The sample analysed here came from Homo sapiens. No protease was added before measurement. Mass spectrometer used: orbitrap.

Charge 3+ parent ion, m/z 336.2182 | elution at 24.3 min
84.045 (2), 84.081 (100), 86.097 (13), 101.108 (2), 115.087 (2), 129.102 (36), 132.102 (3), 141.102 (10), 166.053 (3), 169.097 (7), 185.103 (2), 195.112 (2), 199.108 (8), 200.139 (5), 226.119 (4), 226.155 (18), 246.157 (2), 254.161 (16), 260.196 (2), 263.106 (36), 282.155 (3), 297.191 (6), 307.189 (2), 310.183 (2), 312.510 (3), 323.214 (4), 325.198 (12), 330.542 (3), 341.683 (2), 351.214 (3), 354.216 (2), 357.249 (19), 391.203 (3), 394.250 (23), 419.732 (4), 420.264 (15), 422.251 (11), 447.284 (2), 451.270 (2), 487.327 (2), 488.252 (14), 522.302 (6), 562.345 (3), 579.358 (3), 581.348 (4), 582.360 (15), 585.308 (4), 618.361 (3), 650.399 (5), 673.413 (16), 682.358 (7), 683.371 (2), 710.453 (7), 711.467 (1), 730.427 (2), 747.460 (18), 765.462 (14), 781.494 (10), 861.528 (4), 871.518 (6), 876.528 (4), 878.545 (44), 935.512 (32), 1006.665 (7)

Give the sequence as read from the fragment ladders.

The neutral mass of the precursor (m/z 336.2182, 3+) is 1005.633 Da.

y fragments, read from the C-terminus, starting with one water and one proton (19.018):
y1 132.102: +113.084 = L/I
y2 260.196: +128.094 = K
y3 357.249: +97.053 = P
y5 582.360: +225.111 = a mass that would fit P + Q
y6 710.453: +128.093 = K
y7 781.494: +71.041 = A
y8 878.545: +97.051 = P
Subtracting the last y ion from MH+: 128.10 = K

b series, read from the N-terminus, beginning at a proton (1.007):
b2 226.155: +225.148 = a mass that would fit K + P
b3 297.191: +71.036 = A
b? 650.399: +353.208 = a stretch of undetermined residues
Subtracting water and the last b ion from MH+: 338.23 = a stretch of undetermined residues

So far the sequence reads KPAK[gap 225.111]PKL, with masses in place of the unread parts. Each L may be isoleucine.

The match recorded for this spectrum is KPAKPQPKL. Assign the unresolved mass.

- PQ: calculated 225.111, observed 225.111
The whole peptide comes to 1005.634 Da, against 1005.633 measured.

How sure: very strong, 99%
Peak assignments:
ion	m/z
immonium Q-NH3	84.045
immonium K-NH3	84.081
immonium L/I	86.097
a1	101.108
y1	132.102
b2	226.155
y2	260.196
b3	297.191
p-NH3+++	330.542
int. KPQ	354.216
y3	357.249
int. PAKPQ	522.302
y5	582.360
b6	650.399
y6	710.453
b7-NH3	730.427
y7	781.494
y8	878.545